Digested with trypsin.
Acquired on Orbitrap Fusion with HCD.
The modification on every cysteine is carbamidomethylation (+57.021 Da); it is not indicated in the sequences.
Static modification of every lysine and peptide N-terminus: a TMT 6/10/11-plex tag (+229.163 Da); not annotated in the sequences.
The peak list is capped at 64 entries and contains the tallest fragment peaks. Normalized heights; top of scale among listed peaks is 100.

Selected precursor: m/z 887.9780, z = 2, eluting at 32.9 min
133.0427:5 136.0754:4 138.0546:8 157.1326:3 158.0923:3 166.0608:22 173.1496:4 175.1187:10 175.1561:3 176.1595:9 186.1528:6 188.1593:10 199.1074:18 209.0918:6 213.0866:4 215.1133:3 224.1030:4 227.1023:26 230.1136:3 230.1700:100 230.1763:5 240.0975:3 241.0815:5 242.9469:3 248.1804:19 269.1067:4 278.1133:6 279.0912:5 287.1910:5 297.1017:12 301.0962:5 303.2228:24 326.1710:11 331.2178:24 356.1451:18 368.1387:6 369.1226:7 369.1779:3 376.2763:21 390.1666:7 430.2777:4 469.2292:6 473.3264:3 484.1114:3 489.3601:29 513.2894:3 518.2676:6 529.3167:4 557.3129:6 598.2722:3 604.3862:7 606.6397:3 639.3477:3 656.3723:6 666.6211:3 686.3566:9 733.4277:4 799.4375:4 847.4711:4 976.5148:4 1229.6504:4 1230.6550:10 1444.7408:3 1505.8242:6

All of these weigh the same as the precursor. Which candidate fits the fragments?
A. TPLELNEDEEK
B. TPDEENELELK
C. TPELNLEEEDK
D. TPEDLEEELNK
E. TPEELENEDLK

Candidate E: TPEELENEDLK. Ion types: b and y; matched: 3 for A, 4 for B, 4 for C, 4 for D and 11 for E.

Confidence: 99%
Assigned peaks: whole tag 230.1700, a1 303.2228, b1 331.2178, internal-PEE 356.1451, y1 376.2763, internal-PEEL 469.2292, y2 489.3601, a3 529.3167, b3 557.3129, internal-PEELE 598.2722, y3 604.3862, b4 686.3566, y4 733.4277, b5 799.4375, y5 847.4711, y6 976.5148, y10 1444.7408